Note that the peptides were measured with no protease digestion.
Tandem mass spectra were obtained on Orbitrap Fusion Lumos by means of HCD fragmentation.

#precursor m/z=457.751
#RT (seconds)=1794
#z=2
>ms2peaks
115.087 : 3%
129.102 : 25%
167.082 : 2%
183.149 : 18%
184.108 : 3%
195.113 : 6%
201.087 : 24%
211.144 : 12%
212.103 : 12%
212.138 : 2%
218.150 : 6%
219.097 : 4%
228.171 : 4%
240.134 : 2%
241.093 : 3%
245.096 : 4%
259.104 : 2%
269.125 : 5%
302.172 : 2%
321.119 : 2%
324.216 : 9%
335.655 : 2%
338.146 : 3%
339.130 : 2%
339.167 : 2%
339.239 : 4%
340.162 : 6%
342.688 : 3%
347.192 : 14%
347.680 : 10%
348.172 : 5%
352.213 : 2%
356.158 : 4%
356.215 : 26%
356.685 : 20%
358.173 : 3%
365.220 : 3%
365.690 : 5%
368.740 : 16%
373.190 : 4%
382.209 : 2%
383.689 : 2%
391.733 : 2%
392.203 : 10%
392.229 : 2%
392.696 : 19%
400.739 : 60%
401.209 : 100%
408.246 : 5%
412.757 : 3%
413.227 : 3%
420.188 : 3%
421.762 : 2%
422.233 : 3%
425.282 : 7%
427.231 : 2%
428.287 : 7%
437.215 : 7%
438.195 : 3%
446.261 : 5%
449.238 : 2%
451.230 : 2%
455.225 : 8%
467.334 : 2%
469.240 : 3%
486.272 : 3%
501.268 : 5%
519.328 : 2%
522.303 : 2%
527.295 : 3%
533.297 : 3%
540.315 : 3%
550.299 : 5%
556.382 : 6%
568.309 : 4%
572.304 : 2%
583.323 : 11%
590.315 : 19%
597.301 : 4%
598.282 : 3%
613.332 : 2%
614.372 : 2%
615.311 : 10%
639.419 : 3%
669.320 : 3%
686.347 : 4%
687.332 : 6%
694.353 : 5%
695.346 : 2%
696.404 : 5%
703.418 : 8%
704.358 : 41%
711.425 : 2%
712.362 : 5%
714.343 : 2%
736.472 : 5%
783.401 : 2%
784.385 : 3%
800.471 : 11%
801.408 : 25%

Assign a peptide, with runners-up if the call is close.
LPNGSVKEA
Est. probability: 0.99

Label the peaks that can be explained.
183.149 (a2); 184.108 (internal PN-CO); 201.087 (y2-H2O); 211.144 (b2); 212.103 (internal PN); 219.097 (y2); 228.171 (internal VK); 241.093 (internal NGS-H2O); 259.104 (internal NGS); 269.125 (internal PNG); 347.192 (y3); 356.158 (internal PNGS); 358.173 (internal NGSV); 382.209 (b4); 392.203 (y8-H2O++); 392.696 (y8-NH3++); 401.209 (y8++); 413.227 (b8++); 446.261 (y4); 449.238 (parent-NH3++); 451.230 (b5-H2O); 455.225 (internal PNGSV); 469.240 (b5); 533.297 (y5); 540.315 (a6); 550.299 (b6-H2O); 568.309 (b6); 572.304 (y6-H2O); 583.323 (internal PNGSVK); 590.315 (y6); 686.347 (y7-H2O); 687.332 (y7-NH3); 696.404 (b7); 704.358 (y7); 783.401 (y8-H2O); 784.385 (y8-NH3); 801.408 (y8)

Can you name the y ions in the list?
y2, y3, y4, y5, y6, y7 and y8.

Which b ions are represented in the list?
b2, b4, b5, b6, b7 and b8.

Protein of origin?
Na(+)/H(+) exchange regulatory cofactor NHE-RF3 (PDZK1, Q5T2W1), residues 344 to 352 (shared; other genes: 1).